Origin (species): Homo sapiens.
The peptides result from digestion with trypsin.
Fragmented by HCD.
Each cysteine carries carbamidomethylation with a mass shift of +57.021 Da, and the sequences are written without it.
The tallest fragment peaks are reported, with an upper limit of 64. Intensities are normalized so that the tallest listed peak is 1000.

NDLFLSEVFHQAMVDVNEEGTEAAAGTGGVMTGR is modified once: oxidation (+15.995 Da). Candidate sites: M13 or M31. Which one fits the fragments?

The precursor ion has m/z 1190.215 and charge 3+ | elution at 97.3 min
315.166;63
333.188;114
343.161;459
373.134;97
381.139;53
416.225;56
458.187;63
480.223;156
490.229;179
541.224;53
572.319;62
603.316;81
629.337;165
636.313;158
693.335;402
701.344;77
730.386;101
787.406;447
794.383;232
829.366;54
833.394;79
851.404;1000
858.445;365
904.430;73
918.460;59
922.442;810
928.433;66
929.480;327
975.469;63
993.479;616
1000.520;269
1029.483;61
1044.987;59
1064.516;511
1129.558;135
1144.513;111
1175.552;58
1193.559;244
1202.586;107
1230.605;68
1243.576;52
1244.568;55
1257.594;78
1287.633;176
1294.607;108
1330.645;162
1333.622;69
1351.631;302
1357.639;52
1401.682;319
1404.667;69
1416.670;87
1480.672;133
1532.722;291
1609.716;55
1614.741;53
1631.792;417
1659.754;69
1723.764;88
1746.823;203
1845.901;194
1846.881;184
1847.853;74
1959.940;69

The site is M31, that is, NDLFLSEVFHQAMVDVNEEGTEAAAGTGGVM(ox)TGR. M31 accounts for y9 at 851.404, y11 at 993.479 and y12 at 1064.516, which M13 cannot do.

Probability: 99%
Fragment ions:
851.40,y9
922.44,y10
993.48,y11
1064.52,y12
343.16,b3
787.41,y9-CH4SO
1631.79,b14
693.34,y7
858.45,y10-CH4SO
929.48,y11-CH4SO
1401.68,b12
1351.63,y15
1532.72,b13
1000.52,y12-CH4SO
1193.56,y13
794.38,y8
1746.82,b15
1845.90,b16
490.23,b4
1287.63,y15-CH4SO
629.34,y7-CH4SO
1330.65,b11
636.31,y6
480.22,y4
1129.56,y13-CH4SO
1480.67,y16
333.19,y3
1294.61,y14
1202.59,b10
730.39,y8-CH4SO
373.13,int(NEE)
1723.76,y18
1416.67,y16-CH4SO
603.32,b5
833.39,y9-H2O
701.34,b12++
904.43,y10-H2O
1659.75,y18-CH4SO
1333.62,y15-H2O
1959.94,b17
1230.61,y14-CH4SO
458.19,int(DVNE)
315.17,a3
975.47,y11-H2O
572.32,y6-CH4SO
1044.99,b18++
918.46,b8
1175.55,y13-H2O
416.23,y4-CH4SO
1609.72,y17